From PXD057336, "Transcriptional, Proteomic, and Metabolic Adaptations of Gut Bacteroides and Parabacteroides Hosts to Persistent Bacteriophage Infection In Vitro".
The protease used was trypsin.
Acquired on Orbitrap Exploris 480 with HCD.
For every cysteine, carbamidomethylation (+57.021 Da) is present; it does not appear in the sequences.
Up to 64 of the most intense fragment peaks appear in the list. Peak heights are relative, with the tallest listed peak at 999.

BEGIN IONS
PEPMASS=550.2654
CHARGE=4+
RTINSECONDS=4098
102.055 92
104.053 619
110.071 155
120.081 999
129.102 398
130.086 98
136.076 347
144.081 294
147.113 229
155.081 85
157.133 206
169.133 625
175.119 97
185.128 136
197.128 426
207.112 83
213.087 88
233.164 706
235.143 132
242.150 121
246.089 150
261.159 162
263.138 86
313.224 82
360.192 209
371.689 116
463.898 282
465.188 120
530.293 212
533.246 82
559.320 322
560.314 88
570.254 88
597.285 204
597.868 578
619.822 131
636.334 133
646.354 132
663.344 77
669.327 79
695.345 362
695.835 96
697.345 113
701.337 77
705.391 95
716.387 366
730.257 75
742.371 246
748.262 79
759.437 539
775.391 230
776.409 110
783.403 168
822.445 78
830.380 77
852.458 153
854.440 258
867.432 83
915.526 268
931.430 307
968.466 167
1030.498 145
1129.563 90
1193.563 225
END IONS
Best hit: CHYEGTLVDGTLFDSSIKR (good)
PTMs: only the fixed ones
Theoretical neutral mass: 2197.0474 Da
Cleavages seen: 5 of 18
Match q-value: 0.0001
Measured neutral mass: 2197.032 Da
Interpreted peaks:
- 120.081: imm. F
- 136.076: imm. Y
- 110.071: imm. H
- 852.458: y7
- 619.822: y11++
- 175.119: y1
- 705.391: y6
- 102.055: imm. E
- 748.262: b6
- 730.257: b6-H2O
Likely interfering peptide: FIPVYVTENM(+15.99)VGHK, charge 3, m/z 550.62; its peaks: y1 147.113, b2 261.159, y6 701.337, y7 830.380, y8 931.430, y9 1030.498, y10 1193.563